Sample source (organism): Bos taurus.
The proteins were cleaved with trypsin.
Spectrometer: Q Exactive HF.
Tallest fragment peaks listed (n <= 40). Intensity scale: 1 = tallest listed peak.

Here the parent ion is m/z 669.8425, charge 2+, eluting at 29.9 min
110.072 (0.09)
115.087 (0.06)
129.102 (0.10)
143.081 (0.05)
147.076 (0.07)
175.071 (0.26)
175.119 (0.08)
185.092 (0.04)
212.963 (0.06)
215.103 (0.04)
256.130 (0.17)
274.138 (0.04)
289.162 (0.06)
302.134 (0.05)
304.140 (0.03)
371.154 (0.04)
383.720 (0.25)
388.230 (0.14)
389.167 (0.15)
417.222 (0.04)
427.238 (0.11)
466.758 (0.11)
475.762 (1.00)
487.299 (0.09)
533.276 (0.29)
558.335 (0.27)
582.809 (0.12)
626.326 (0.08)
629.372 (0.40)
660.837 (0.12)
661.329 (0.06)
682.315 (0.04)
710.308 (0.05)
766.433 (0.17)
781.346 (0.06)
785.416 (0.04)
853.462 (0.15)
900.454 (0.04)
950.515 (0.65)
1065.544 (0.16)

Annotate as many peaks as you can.
y1 +R 175.119
y2 +N 289.162
y3 +V 388.230
y4 +V 487.299
y5 +A 558.335
y6 +A 629.372
y7 +H 766.433
y7 2+ 383.720
y8 +S 853.462
y8 2+ 427.238
y9 +P 950.515
y9 2+ 475.762
y10 +D 1065.544
y10 2+ 533.276
y11 2+ +V 582.809
y12 2+ +S 626.326
b2 +SS 175.071
b3 +V 274.138
b4 +D 389.167
b7 +PSH 710.308
b8 +A 781.346
y9-H2O 2+ 466.758
b3-H2O 256.130
b4-H2O 371.154
a2 147.076
a7 682.315
precursor-H2O 2+ 660.837
precursor-NH3 2+ 661.329
internal-AA-CO 115.087
internal-AA 143.081
internal-PS 185.092
internal-VD 215.103
internal-SVD 302.134
imm. H 110.072

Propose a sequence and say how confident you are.
SSVDPSHAAVVNR
Est. probability: 0.99

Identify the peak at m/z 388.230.
You are looking at y3 at m/z 388.230, which corresponds to the last 3 residues (VNR), charge 1+.

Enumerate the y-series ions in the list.
y1, y2, y3, y4, y5, y6, y7, y8, y9, y10, y11 and y12.

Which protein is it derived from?
Glycine N-acyltransferase (GLYAT, Q2KIR7), residues 170 to 182.

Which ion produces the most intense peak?
m/z 475.762 represents y9 2+, namely the last 9 residues (PSHAAVVNR), charge 2+.